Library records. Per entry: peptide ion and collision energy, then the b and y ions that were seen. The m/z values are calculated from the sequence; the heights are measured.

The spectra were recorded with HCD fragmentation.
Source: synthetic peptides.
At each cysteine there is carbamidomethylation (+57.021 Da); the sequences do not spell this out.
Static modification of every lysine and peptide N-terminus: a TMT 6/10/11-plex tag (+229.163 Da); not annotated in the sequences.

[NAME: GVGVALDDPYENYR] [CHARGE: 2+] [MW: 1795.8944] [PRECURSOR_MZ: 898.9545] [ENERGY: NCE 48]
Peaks
175.119 -- 65.0 [y1]
287.192 -- 100.0 [b1]
338.182 -- 21.0 [y2]
386.260 -- 46.0 [b2]
443.282 -- 94.0 [b3]
452.225 -- 26.0 [y3]
542.350 -- 54.0 [b4]
581.268 -- 5.0 [y4]
613.387 -- 40.0 [b5]
726.471 -- 4.0 [b6]
744.331 -- 2.0 [y5]
841.384 -- 48.0 [y6]
956.525 -- 17.0 [b8]
$$$$

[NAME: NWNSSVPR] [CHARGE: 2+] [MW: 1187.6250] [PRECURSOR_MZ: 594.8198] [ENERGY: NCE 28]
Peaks
175.119 -- 35.3 [y1]
272.172 -- 47.1 [y2]
344.213 -- 51.5 [b1]
371.240 -- 11.8 [y3]
530.292 -- 16.2 [b2]
545.304 -- 17.7 [y5]
644.335 -- 14.7 [b3]
659.347 -- 23.5 [y6]
731.367 -- 10.3 [b4]
818.399 -- 39.7 [b5]
845.426 -- 33.8 [y7]
917.468 -- 100.0 [b6]
$$$$

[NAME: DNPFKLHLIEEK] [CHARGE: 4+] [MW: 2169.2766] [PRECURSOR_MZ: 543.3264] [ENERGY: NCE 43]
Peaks
345.197 -- 14.0 [b1]
376.276 -- 18.0 [y1]
459.240 -- 44.0 [b2]
505.318 -- 18.0 [y2]
530.813 -- 100.0 [b5²⁺]
556.293 -- 3.0 [b3]
587.355 -- 40.0 [b6²⁺]
634.361 -- 27.0 [y3]
655.885 -- 5.0 [b7²⁺]
703.361 -- 5.0 [b4]
747.445 -- 17.0 [y4]
860.529 -- 5.0 [y5]
$$$$

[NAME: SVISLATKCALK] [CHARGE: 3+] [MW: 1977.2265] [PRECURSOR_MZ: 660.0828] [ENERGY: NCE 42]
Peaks
317.202 -- 89.0 [b1]
376.276 -- 87.0 [y1]
416.271 -- 100.0 [b2]
489.360 -- 32.0 [y2]
529.355 -- 57.0 [b3]
539.346 -- 12.0 [y5²⁺]
560.397 -- 34.0 [y3]
589.870 -- 17.0 [y6²⁺]
616.387 -- 69.0 [b4]
625.389 -- 20.0 [y7²⁺]
629.910 -- 13.0 [b8²⁺]
681.931 -- 13.0 [y8²⁺]
709.926 -- 17.0 [b9²⁺]
720.428 -- 46.0 [y4]
725.447 -- 29.0 [y9²⁺]
729.471 -- 31.0 [b5]
745.444 -- 18.0 [b10²⁺]
781.989 -- 22.0 [y10²⁺]
800.508 -- 30.0 [b6]
801.986 -- 7.0 [b11²⁺]
831.523 -- 10.0 [y11²⁺]
901.556 -- 13.0 [b7]
1077.685 -- 4.0 [y5]
1178.733 -- 8.0 [y6]
1249.770 -- 10.0 [y7]
1449.886 -- 5.0 [y9]
$$$$